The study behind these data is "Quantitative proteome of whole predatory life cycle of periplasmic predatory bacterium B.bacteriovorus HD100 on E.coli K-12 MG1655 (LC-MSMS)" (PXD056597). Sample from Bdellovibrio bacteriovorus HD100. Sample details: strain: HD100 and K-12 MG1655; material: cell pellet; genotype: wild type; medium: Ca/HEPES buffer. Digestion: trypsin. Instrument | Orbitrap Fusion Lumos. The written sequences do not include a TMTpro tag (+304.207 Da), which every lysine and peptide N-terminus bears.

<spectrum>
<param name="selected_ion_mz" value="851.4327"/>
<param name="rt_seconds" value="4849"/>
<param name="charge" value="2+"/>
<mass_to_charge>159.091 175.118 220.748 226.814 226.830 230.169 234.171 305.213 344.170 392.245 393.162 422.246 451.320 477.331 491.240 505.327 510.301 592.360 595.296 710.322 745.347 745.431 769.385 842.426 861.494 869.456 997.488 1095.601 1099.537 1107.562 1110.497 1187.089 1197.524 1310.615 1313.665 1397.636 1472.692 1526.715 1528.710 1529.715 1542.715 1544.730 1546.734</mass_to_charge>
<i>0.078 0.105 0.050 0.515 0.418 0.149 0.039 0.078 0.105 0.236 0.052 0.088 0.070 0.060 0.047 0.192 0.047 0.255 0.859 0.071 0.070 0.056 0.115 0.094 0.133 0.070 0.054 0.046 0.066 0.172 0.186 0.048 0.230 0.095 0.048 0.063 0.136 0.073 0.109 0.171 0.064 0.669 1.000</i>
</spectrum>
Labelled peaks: 175.118 -> y1 +R, 595.296 -> y4 +SFW, 710.322 -> y5 +D, 1110.497 -> y9, 1197.524 -> y10 +S, 1310.615 -> y11 +I, 392.245 -> b1 +S, 505.327 -> b2 +I, 592.360 -> b3 +S, 861.494 -> b6 +PTA, 1107.562 -> b8 +MD, 344.170 -> y2-NH3, 491.240 -> y3-NH3, 477.331 -> a2, 842.426 -> prec-H2O^2, 159.091 -> imm W, 305.213 -> whole tag
Sequence: SISPTAMDSFWR (almost certain, 99%)
Formula: C70[13C]7H117N17[15N]2O22S
Calculated monoisotopic mass: 1700.8517 Da
Error: -0.5 ppm
Backbone bonds with an ion: 7 of 11
Measured neutral mass: 1700.851 Da